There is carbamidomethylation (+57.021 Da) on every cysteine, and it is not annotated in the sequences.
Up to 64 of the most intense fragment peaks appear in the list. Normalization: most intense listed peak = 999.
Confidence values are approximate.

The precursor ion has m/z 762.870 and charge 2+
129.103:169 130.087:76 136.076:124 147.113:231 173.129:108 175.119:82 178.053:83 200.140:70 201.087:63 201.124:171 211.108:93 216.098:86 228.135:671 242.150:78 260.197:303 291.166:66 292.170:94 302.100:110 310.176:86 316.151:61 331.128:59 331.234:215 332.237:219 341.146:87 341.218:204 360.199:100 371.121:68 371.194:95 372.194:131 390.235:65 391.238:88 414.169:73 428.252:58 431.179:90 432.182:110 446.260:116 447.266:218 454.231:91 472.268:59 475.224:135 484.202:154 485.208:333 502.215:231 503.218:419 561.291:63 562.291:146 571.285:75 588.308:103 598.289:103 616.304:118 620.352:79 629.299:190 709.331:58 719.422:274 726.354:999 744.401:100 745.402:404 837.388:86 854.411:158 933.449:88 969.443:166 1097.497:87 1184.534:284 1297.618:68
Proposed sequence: LNISQDQPPGDNAR (prob. 90%)
Modifications: none
Cleavages seen: 10 of 13
Protein match: Centrosomal P4.1-associated protein (CPAP, Q9HC77)
Residues the ladder does not order: L1-N2, P9-G10, N12-A13
Peak identities: y1 at 175.12, y3 at 360.20, y4 at 475.22, y6 at 629.30, y7 at 726.35, y8 at 854.41, y9 at 969.44, y10 at 1097.50, y11 at 1184.53, y12 at 1297.62, b2 at 228.14, b3 at 341.22, b4 at 428.25, y7-NH3 at 709.33, y8-NH3 at 837.39, b2-NH3 at 211.11, a2 at 200.14, int(SQD) at 331.13, int(DQP) at 341.15

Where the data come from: Taxon: Homo sapiens. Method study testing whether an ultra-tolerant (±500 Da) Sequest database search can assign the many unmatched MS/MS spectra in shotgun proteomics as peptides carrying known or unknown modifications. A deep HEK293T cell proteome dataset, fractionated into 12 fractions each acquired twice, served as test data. Sample details: strain: HEK293T; material: cells; method: Q Exactive, data-dependent MS/MS. Protein digestion was performed with trypsin. Ions fragmented via HCD.